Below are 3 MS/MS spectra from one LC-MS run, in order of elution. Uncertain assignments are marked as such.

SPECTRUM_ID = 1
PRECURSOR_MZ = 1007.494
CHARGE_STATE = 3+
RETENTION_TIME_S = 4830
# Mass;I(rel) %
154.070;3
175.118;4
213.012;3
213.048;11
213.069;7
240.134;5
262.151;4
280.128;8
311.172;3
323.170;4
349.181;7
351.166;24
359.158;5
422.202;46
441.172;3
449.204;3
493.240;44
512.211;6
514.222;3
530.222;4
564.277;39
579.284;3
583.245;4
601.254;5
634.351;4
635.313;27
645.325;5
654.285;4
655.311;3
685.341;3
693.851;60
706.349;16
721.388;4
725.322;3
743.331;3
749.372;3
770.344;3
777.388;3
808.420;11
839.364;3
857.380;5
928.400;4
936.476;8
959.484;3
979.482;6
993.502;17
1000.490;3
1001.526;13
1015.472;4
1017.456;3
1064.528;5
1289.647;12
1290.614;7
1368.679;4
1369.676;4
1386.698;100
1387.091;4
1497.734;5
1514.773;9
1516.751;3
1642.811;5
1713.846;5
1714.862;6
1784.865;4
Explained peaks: no ion series assigned
Rank 1: no peptide assigned

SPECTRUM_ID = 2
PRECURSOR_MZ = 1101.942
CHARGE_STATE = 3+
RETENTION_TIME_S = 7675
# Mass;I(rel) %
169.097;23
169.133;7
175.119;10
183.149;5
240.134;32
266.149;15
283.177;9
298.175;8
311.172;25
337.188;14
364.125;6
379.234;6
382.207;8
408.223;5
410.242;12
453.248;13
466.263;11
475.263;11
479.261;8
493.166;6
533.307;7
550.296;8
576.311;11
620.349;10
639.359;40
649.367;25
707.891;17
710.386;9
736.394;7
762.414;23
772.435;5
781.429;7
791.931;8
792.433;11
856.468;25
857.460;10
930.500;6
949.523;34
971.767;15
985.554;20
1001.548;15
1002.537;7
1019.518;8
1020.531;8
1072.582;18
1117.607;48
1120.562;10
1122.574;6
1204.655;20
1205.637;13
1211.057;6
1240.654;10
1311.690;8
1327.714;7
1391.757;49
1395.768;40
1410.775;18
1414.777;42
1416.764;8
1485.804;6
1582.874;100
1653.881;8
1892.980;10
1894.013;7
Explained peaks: 169.097 int(AP), 175.119 y1, 240.134 int(AAP), 266.149 int(APP), 283.177 a4, 298.175 int(PIS), 311.172 b4, 337.188 int(PAAP), 379.234 int(PAPI), 408.223 int(PAAAP), 410.242 b5, 466.263 int(PAPIS), 475.263 y11^2, 479.261 int(PAAAPA), 533.307 int(PVPAAP), 639.359 y7, 649.367 b8, 707.891 y16^2, 710.386 y8, 781.429 y9, 791.931 y18^2, 792.433 y18^2 13C, 949.523 y11, 985.554 b12, 1117.607 y13, 1204.655 y14, 1327.714 y31^2, 1410.775 b17, 1414.777 y16, 1485.804 y17, 1582.874 y18, 1653.881 y19
Rank 1: AAAPVPAAPPAAPVSAAPAAAPAPISPAPAAAPPAAGAR selected as M+1 (confidence 90%)

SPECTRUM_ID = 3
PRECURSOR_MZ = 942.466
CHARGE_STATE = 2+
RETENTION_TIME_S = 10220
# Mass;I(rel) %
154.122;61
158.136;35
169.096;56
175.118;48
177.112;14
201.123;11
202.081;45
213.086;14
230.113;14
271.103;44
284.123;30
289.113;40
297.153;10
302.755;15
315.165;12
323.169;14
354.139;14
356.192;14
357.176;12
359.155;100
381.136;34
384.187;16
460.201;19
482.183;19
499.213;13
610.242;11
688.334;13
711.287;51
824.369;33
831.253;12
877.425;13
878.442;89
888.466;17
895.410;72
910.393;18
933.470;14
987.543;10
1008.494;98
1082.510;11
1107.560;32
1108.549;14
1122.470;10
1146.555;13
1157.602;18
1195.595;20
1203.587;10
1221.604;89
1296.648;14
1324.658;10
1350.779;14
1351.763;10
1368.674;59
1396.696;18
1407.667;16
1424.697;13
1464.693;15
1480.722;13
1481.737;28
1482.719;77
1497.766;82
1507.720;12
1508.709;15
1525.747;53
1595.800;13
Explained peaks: no ion series assigned
Rank 1: none found

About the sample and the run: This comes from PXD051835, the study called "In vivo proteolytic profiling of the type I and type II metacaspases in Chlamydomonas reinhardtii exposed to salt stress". Species sampled: Chlamydomonas reinhardtii. Cell lysis, protein N-termini and lysines butyrylated with light (wild type) or heavy 13C4 (mutant) NHS-butyrate, 1:1 mixing, ArgC-like trypsin digestion, SCX N-terminal peptide enrichment, methionine oxidation; nanoLC C18, Q Exactive HF DDA top-8. Sample details: material: cells; extract: N-terminal peptides enriched by strong cation exchange; mix: wild type (light label) and metacaspase mutant (heavy label). Protease: trypsin. Setup: Q Exactive HF, HCD.